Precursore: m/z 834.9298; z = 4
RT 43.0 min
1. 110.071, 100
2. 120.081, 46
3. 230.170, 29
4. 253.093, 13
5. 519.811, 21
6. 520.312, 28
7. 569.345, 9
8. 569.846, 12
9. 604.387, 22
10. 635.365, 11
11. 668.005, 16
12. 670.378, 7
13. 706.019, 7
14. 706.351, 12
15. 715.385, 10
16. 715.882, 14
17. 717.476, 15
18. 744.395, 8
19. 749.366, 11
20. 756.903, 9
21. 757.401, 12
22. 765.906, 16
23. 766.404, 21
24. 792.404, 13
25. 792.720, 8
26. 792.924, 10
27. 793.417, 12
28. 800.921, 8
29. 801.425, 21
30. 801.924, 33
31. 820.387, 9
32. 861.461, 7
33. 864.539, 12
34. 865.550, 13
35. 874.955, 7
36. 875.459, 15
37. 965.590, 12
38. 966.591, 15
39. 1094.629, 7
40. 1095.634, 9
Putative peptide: [TMT6plex]-LVRPEVDVMC[Carbamidomethyl]TAFHDNEETFLK[Succinyl]K[TMT6plex]
P(correct): 40%
Other contenders: anything else (60%)
Observed mass: 3335.690 Da
Interpreted peaks: 110.071 imm H | 120.081 imm F | 230.170 tag ion | 253.093 HD internal | 519.811 b7 2+ | 569.345 b8 2+ | 569.846 b8 2+ isotope | 604.387 y2 | 717.476 y3 | 749.366 y22 4+ | 792.404 b12-NH3 2+ | 800.921 b12 2+ | 864.539 y4 | 865.550 y4 isotope | 965.590 y5 | 1094.629 y6 | 1095.634 y6 isotope

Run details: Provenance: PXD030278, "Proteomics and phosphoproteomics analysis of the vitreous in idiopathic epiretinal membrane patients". The specimen is from Homo sapiens. Recorded for this sample: material: vitreous humor. Digestion enzyme: trypsin. For these measurements the instrument was Orbitrap Exploris 480 and fragmentation was done by HCD.